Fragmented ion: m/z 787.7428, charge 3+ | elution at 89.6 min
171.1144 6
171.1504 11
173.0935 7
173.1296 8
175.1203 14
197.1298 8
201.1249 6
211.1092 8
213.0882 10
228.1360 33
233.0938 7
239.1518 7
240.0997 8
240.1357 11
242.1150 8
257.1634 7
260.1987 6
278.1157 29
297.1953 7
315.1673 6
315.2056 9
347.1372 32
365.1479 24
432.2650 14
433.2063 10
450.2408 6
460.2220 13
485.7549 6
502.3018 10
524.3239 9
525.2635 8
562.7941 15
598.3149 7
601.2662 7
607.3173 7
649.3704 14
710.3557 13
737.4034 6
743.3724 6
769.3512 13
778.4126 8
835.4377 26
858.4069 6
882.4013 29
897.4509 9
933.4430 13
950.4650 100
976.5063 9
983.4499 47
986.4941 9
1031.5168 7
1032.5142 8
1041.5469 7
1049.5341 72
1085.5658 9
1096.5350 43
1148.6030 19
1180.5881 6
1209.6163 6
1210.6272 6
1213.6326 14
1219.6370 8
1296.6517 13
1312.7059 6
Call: VQKPAPDFSATAVVN[Deamidated]GEFNQLK
How sure: 99%
Modifications: deamidation on N15; Elemental formula: C106H165N27O34; Error: +2.3 ppm; Matched intensity: 49%; Bond coverage: 13 of 21; Source protein: thioredoxin-dependent peroxiredoxin (Q1HPQ1); Residues: 36-57; Neutral mass: 2360.207 Da; Residues the ladder does not order: V1-Q2, K3-A5, P6-S9, N19-Q20, L21-K22
Marked peaks:
171.1144 6 int(AV)
171.1504 11 ?
173.0935 7 int(AT)
173.1296 8 ?
175.1203 14 ?
197.1298 8 ?
201.1249 6 ?
211.1092 8 b2-NH3
213.0882 10 int(PD)
228.1360 33 b2
233.0938 7 ?
239.1518 7 ?
240.0997 8 ?
240.1357 11 ?
242.1150 8 ?
257.1634 7 int(QK)
260.1987 6 y2
278.1157 29 ?
297.1953 7 int(KPA)
315.1673 6 ?
315.2056 9 ?
347.1372 32 ?
365.1479 24 ?
432.2650 14 ?
433.2063 10 ?
450.2408 6 ?
460.2220 13 ?
485.7549 6 b9(2+)
502.3018 10 y4
524.3239 9 b5
525.2635 8 y9(2+)
562.7941 15 b11-H2O(2+)
598.3149 7 b12-H2O(2+)
601.2662 7 ?
607.3173 7 b12(2+)
649.3704 14 y5
710.3557 13 ?
737.4034 6 ?
743.3724 6 ?
769.3512 13 ?
778.4126 8 y6
835.4377 26 y7
858.4069 6 ?
882.4013 29 ?
897.4509 9 ?
933.4430 13 y8-NH3
950.4650 100 y8
976.5063 9 ?
983.4499 47 ?
986.4941 9 ?
1031.5168 7 y9-H2O
1032.5142 8 y9-NH3
1041.5469 7 b10
1049.5341 72 y9
1085.5658 9 ?
1096.5350 43 ?
1148.6030 19 y10
1180.5881 6 ?
1209.6163 6 ?
1210.6272 6 ?
1213.6326 14 b12
1219.6370 8 y11
1296.6517 13 ?
1312.7059 6 b13

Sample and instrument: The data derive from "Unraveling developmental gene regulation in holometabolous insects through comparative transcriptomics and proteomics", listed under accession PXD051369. The biological material was derived from Bombyx mori. Conditions of this sample: material: whole animal; time: egg, freshly laid (white); stage: egg. The enzyme used for digestion was trypsin. Instrument: Orbitrap Exploris 480, HCD.